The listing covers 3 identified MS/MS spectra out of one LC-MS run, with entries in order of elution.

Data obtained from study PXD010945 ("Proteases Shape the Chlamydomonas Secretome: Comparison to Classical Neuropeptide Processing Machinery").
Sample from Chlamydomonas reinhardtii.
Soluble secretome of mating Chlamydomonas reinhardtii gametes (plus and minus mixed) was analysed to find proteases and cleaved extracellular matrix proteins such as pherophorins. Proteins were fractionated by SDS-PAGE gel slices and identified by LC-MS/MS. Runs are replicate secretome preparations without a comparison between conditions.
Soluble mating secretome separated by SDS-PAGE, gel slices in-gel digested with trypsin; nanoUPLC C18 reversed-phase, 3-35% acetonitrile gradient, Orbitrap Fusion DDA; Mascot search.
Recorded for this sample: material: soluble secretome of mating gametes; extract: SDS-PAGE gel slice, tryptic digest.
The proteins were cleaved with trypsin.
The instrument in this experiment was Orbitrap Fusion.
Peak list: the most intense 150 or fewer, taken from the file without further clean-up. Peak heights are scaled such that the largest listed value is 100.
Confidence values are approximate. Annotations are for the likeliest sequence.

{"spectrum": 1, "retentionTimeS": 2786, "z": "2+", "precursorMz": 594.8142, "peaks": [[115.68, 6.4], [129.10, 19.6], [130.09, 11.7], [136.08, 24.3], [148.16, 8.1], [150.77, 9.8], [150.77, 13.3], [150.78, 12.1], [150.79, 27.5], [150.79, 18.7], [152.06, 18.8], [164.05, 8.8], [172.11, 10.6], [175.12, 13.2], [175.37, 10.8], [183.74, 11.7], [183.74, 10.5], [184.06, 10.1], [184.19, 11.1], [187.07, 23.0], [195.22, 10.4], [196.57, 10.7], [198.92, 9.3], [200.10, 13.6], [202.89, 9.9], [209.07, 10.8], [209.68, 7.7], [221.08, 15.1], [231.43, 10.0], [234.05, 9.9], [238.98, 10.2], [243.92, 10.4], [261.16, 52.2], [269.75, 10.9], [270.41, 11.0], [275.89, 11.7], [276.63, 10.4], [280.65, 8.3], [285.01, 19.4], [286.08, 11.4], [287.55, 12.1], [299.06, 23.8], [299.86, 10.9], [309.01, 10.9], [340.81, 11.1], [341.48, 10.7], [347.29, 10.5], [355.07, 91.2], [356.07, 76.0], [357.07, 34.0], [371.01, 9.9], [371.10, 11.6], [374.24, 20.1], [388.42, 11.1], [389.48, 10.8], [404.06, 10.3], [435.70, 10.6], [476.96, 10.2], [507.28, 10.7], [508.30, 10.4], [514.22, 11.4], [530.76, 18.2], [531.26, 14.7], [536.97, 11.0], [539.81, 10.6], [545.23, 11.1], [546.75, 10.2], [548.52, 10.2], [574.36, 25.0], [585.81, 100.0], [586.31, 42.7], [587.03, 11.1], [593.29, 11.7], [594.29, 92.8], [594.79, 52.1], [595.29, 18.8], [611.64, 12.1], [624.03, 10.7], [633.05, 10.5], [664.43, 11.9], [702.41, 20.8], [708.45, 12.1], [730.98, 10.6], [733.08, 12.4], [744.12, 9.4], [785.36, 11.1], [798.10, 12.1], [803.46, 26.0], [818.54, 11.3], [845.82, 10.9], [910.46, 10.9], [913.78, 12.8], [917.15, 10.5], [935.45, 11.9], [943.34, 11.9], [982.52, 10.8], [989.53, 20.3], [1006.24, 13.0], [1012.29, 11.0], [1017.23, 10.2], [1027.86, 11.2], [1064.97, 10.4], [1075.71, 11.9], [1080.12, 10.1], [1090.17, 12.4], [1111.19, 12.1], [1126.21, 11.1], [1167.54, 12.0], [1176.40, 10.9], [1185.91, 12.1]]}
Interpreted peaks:
m/z 261.16: y3 +GGK
m/z 374.24: y4 +L
m/z 574.36: y6 +SL
m/z 702.41: y7 +Q
m/z 803.46: y8 +T
m/z 989.53: y10 +GE
m/z 200.10: b2 +QA
m/z 129.10: y1-H2O
m/z 130.09: y1-NH3
m/z 910.46: b9-H2O
m/z 172.11: a2
m/z 585.81: prec-H2O²⁺
m/z 586.31: prec-H2O²⁺+i
Shortlist:
1) QAGETQSLLGGK (99%)
Intensity explained: 21%
Organism: Chlamydomonas reinhardtii
Neutral mass: 1187.614 Da

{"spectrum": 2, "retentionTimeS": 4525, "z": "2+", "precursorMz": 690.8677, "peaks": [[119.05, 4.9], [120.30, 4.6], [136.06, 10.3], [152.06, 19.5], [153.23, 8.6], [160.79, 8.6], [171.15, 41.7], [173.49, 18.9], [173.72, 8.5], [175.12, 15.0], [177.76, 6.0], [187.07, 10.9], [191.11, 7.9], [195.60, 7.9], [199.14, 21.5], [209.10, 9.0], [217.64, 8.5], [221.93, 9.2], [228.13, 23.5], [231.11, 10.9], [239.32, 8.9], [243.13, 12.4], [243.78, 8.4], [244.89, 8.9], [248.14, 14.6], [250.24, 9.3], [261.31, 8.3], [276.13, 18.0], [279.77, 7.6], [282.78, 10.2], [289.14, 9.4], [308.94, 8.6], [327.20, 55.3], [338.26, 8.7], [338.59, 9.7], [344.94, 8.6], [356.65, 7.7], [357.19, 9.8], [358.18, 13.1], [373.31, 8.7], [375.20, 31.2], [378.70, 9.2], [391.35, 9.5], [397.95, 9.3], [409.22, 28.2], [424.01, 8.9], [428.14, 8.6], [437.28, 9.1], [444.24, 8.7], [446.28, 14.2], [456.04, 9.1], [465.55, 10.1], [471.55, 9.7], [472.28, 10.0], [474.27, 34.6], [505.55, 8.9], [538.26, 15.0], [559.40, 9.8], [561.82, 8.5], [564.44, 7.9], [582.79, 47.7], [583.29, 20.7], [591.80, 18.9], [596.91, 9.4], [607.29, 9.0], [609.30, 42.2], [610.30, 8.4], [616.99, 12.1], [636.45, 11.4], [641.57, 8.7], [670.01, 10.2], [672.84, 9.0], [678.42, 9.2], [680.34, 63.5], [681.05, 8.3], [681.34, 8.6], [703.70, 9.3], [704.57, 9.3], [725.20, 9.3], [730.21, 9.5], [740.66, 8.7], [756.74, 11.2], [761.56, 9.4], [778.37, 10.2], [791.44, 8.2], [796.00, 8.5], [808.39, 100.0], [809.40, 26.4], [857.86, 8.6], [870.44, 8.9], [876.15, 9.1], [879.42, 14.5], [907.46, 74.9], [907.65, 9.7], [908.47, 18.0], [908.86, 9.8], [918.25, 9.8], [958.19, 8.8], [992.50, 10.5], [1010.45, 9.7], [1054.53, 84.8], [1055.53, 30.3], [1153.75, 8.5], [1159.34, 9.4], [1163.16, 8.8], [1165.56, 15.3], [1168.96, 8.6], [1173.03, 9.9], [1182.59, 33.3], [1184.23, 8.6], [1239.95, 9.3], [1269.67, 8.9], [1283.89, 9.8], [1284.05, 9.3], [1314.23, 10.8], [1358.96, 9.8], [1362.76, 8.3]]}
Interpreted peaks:
m/z 175.12: y1 +R
m/z 409.22: y3 +YA
m/z 538.26: y4 +E
m/z 609.30: y5 +A
m/z 680.34: y6 +A
m/z 808.39: y7 +Q
m/z 907.46: y8 +V
m/z 1054.53: y9 +F
m/z 1182.59: y10 +Q
m/z 591.80: y10²⁺
m/z 199.14: b2 +VV
m/z 327.20: b3 +Q
m/z 474.27: b4 +F
m/z 1165.56: y10-NH3
m/z 582.79: y10-H2O²⁺
m/z 171.15: a2
m/z 446.28: a4
m/z 228.13: internal VQ
m/z 248.14: internal QF-CO
m/z 276.13: internal QF
m/z 375.20: internal VQF
m/z 583.29: y10-H2O²⁺+i
m/z 610.30: y5+i
m/z 681.34: y6+i
m/z 809.40: y7+i
m/z 908.47: y8+i
m/z 1055.53: y9+i
Shortlist:
1) VVQFVQAAEYAR (99%)
Intensity explained: 52%
Neutral mass: 1379.721 Da

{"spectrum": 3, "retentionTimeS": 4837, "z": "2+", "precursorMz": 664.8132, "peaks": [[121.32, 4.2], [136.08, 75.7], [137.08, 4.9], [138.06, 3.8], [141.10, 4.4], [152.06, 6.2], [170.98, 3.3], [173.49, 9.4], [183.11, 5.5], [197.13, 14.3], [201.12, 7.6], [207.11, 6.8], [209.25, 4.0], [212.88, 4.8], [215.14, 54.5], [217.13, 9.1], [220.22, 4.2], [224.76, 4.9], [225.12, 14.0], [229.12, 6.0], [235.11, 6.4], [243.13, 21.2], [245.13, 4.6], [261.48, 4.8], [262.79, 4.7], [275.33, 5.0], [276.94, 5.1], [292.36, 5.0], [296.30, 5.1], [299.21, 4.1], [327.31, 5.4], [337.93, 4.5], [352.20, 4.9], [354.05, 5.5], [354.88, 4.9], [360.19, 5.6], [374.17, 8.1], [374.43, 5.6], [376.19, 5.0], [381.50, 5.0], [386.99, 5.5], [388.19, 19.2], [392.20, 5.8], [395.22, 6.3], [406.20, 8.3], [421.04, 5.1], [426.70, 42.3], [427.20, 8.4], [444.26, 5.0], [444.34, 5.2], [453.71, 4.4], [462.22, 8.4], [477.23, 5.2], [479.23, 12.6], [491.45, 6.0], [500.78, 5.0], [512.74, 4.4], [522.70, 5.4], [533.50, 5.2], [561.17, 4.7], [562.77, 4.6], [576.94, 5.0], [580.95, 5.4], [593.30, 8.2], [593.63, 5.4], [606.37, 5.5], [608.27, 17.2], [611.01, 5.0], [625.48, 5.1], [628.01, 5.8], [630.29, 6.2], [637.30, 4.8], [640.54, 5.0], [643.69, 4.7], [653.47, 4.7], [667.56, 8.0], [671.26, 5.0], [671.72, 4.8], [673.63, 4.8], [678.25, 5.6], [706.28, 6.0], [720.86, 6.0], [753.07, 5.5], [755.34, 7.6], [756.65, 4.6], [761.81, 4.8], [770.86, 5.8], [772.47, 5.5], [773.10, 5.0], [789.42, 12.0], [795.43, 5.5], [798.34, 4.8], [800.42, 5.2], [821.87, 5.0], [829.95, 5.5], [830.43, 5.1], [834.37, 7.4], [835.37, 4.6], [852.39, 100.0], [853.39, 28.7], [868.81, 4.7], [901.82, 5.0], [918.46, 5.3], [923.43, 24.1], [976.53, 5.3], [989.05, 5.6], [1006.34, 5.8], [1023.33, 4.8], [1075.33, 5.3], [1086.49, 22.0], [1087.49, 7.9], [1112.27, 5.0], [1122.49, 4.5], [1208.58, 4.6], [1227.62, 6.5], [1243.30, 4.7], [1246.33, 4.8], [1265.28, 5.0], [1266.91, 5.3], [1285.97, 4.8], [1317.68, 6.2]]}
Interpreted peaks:
m/z 392.20: y3 +NMK
m/z 479.23: y4 +S
m/z 608.27: y5 +E
m/z 755.34: y6 +F
m/z 852.39: y7 +P
m/z 426.70: y7²⁺
m/z 923.43: y8 +A
m/z 462.22: y8²⁺
m/z 1086.49: y9 +Y
m/z 243.13: b2 +EL
m/z 406.20: b3 +Y
m/z 477.23: b4 +A
m/z 834.37: y7-H2O
m/z 453.71: y8-NH3²⁺
m/z 225.12: b2-H2O
m/z 388.19: b3-H2O
m/z 215.14: a2
m/z 207.11: internal YA-CO
m/z 217.13: internal PF-CO
m/z 235.11: internal YA
m/z 245.13: internal PF
m/z 374.17: internal PFE
m/z 706.28: internal PFESNM
m/z 136.08: imm(Y)
m/z 137.08: imm(Y)+i
m/z 427.20: y7²⁺+i
m/z 853.39: y7+i
m/z 1087.49: y9+i
Shortlist:
1) ELYAPFESNMK (99%)
Intensity explained: 52%
Organism: Chlamydomonas reinhardtii
Neutral mass: 1327.612 Da
Probably mixed in: LDPVIHGTLQEPVYTGPR, charge 3, m/z 664.69; its peaks: b2 229.12, y5 593.30, y7 789.42, y8 918.46, y12 1317.68